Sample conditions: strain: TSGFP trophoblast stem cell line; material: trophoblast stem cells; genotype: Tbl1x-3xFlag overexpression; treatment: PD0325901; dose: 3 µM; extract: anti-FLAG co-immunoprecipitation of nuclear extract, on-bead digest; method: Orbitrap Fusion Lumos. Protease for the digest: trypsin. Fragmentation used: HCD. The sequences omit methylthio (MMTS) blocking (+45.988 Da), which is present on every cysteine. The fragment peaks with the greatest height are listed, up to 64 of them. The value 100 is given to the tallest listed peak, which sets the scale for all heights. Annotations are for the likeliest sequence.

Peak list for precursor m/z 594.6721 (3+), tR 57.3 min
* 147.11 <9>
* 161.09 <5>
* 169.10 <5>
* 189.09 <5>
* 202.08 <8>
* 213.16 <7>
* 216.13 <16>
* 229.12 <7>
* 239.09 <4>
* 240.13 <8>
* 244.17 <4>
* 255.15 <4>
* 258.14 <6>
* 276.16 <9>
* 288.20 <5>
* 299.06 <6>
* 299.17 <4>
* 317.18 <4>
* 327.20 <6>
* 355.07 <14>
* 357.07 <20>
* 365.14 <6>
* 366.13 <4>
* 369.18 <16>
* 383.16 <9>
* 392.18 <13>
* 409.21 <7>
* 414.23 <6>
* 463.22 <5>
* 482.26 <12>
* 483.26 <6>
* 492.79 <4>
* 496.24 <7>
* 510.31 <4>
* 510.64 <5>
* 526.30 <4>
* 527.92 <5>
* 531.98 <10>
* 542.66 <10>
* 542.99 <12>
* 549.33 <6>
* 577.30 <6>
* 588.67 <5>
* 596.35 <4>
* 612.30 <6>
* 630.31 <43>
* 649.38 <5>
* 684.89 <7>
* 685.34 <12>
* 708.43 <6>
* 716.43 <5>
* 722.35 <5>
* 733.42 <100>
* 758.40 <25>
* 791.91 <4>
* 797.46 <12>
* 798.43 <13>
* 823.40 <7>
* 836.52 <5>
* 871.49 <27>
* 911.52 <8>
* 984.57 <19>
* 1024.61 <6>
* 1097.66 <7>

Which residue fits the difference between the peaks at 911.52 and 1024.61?
The distance between the peaks is 113.09, which fits the residue mass of leucine or isoleucine (L/I), 113.08.

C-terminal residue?
It is lysine (K).

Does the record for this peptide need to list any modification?
No modification to report.

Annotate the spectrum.
147.11 y1+; 276.16 y2+; 630.31 y5+; 758.40 y6+; 871.49 y7+; 984.57 y8+; 492.79 y8++; 1097.66 y9+; 549.33 y9++; 649.38 y11++; 684.89 y12++; 733.42 y13++; 797.46 y14++; 531.98 y14+++; 189.09 b2+; 317.18 b3+; 414.23 b4+; 798.43 b8+; 911.52 b9+; 1024.61 b10+; 258.14 y2-H2O+; 612.30 y5-H2O+; 299.17 b3-H2O+; 161.09 a2+; 588.67 p-H2O+++; 169.10 internal PA; 216.13 internal SK; 240.13 internal PAA; 369.18 internal PAAE; 482.26 internal PAAEI; 483.26 internal KPQE

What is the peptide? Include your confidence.
TSKPAAEILIKPQEEK
Chance of being right: 99%
Runners-up: none in contention